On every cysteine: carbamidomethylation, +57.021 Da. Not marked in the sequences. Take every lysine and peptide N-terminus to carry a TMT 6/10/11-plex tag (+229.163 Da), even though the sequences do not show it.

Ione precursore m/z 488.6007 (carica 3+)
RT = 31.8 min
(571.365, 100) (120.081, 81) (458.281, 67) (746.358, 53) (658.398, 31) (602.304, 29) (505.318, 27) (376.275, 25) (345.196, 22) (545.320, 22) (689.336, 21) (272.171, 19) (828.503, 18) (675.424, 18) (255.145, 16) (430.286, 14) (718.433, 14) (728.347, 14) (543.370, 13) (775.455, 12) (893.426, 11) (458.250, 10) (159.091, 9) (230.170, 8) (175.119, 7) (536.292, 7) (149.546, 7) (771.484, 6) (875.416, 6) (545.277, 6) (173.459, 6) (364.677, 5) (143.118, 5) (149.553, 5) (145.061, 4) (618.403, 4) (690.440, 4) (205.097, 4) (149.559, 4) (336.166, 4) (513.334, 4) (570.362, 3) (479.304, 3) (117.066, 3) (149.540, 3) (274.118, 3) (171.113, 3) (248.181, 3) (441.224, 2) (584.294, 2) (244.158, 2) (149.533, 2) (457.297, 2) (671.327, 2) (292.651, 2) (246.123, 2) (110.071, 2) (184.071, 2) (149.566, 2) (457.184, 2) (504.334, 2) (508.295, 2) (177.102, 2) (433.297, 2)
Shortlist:
- DLLFGSGSWPR (confidence 99%)
Mods: only the fixed ones | Calculated mass: 1462.7772 Da | Precursor mass error: +2.1 ppm | Species: Homo sapiens | Measured neutral mass: 1462.780 Da | Residues the ladder does not order: G7-S8
Fragment ions:
117.066,int. GS-CO
120.081,imm. F
145.061,int. GS
159.091,imm. W
175.119,y1
177.102,int. FG-CO
205.097,int. FG
230.170,intact tag
246.123,int. SW-CO
255.145,y2-NH3
272.171,y2
274.118,int. SW
292.651,y5-H2O 2+
336.166,y6-H2O 2+
345.196,b1
364.677,y7-H2O 2+
430.286,a2
441.224,y3-NH3
458.250,y3
458.281,b2
543.370,a3
571.365,b3
584.294,y5-H2O
602.304,y5
671.327,y6-H2O
689.336,y6
690.440,a4
718.433,b4
728.347,y7-H2O
746.358,y7
775.455,b5
875.416,y8-H2O
893.426,y8

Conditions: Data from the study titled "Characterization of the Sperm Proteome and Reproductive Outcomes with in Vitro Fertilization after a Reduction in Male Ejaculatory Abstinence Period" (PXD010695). Derived from Homo sapiens. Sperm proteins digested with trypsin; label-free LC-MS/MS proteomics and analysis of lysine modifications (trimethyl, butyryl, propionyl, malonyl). Sample details: material: sperm from semen; clinical group: normal. Cleaved with trypsin. For these measurements the instrument was Orbitrap Fusion and fragmentation was done by HCD.